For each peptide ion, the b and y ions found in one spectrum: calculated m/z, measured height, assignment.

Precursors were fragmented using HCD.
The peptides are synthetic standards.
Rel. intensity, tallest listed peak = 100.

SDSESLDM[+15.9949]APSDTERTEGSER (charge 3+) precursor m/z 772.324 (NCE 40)
175.119 94 y1+
203.066 68 b2+
290.098 30 b3+
417.707 18 y7++
419.141 8 b4+
448.215 49 y4+
482.228 19 y8++
532.752 88 y9++
577.258 10 y5+
590.265 17 y10++
633.781 15 y11++
678.305 18 y6+
682.308 100 y12++
717.826 84 y13++
791.344 19 y14++
848.858 20 y15++
905.400 9 y16++
934.379 27 b17++

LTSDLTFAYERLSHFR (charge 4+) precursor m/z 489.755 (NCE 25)
175.119 1 y1+
215.139 20 b2+
369.861 5 y8+++
393.540 6 y9+++
417.198 12 b4+
442.563 13 y10+++
472.757 5 y7++
476.246 6 y11+++
513.940 5 y12+++
530.282 5 b5+
546.278 5 y4+
554.288 46 y8++
581.293 18 y14+++
589.807 80 y9++
594.633 2 b15+++
614.976 12 y15+++
631.330 3 b6+
663.341 100 y10++
705.867 2 b12++
713.865 85 y11++
770.407 37 y12++
778.398 2 b7+
827.920 31 y13++
871.436 5 y14++

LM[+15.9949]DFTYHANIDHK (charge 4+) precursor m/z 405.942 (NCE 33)
142.589 18 y2++
147.113 64 y1+
200.103 2 y3++
261.127 24 b2+
278.812 4 y7+++
284.172 100 y2+
313.666 3 y5++
349.185 5 y6++
376.154 31 b3+
399.199 33 y3+
417.714 48 y7++
462.700 3 b7++
498.218 7 b8++
499.246 17 y8++
512.283 13 y4+
549.770 20 y9++
555.240 4 b9++
623.304 7 y10++
626.326 24 y5+
680.818 5 y11++
697.363 47 y6+
834.422 16 y7+
997.485 4 y8+

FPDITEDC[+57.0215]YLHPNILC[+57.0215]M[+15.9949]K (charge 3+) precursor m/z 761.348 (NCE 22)
147.113 3 y1+
245.128 17 b2+
360.155 15 b3+
446.225 14 y7++
473.239 22 b4+
514.754 11 y8++
574.287 5 b5+
696.300 41 b11++
732.843 26 y11++
790.357 21 y12++
818.357 10 b7+
854.878 33 y13++
891.443 44 y7+
905.402 100 y14++
961.944 16 y15++
1019.458 70 y16++
1067.984 14 y17++
1068.465 12 b17++

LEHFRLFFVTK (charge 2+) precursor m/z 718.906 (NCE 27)
147.113 34 y1+
248.160 94 y2+
347.229 20 y3+
380.193 11 b3+
472.261 17 b7++
494.297 20 y4+
545.795 60 b8++
595.329 52 b9++
597.843 100 y9++
641.366 8 y5+
645.853 49 b10++
662.364 16 y10++
683.362 16 b5+
796.446 9 b6+
910.551 7 y7+
943.515 35 b7+
1057.619 14 y8+
1090.583 46 b8+
1189.652 93 b9+
1194.678 8 y9+
1290.699 26 b10+

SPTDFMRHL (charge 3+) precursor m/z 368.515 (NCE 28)
132.102 35 y1+
185.092 27 b2+
269.161 27 y2+
352.189 85 y5++
409.703 51 y6++
425.262 40 y3+
460.226 100 y7++
508.753 24 y8++
556.302 71 y4+
703.371 94 y5+
818.398 73 y6+
835.377 5 b7+
919.445 48 y7+

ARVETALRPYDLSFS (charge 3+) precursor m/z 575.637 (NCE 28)
106.050 18 y1+
253.118 22 y2+
449.267 3 b8++
579.325 3 b10++
628.341 2 b6+
636.838 35 b11++
693.380 27 b12++
736.896 100 b13++
810.431 32 b14++

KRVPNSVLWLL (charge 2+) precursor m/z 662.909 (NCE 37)
132.102 5 y1+
245.186 27 y2+
285.203 7 b2+
298.187 1 b5++
341.703 5 b6++
384.272 6 b3+
391.238 16 b7++
431.265 2 y3+
447.780 23 b8++
540.819 13 b9++
595.367 9 b5+
597.361 20 b10++
682.399 14 b6+
781.468 35 b7+
894.552 100 b8+
1080.631 42 b9+
1193.715 3 b10+

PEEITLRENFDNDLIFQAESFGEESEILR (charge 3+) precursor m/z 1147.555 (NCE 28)
175.119 13 y1+
227.103 17 b2+
288.203 8 y2+
356.145 23 b3+
401.287 10 y3+
469.229 10 b4+
530.330 3 y4+
541.777 3 b9++
570.277 3 b5+
617.362 13 y5+
672.825 6 b11++
683.361 2 b6+
729.847 6 b12++
746.404 14 y6+
787.360 100 b13++
821.391 7 y14++
839.462 6 b7+
843.902 26 b14++
875.447 11 y7+
877.933 3 y15++
900.444 10 b15++
932.468 56 y8+
934.475 6 y16++
968.505 3 b8+
973.978 2 b16++
1079.537 27 y9+
1082.548 10 b9+
1106.524 3 y19++
1166.569 43 y10+
1229.616 5 b10+
1295.611 33 y11+
1344.643 8 b11+
1366.649 35 y12+
1458.686 3 b12+
1494.707 13 y13+
1573.713 12 b13+
1641.776 25 y14+
1686.797 9 b14+
1754.859 4 y15+
1799.881 9 b15+
1946.949 3 b16+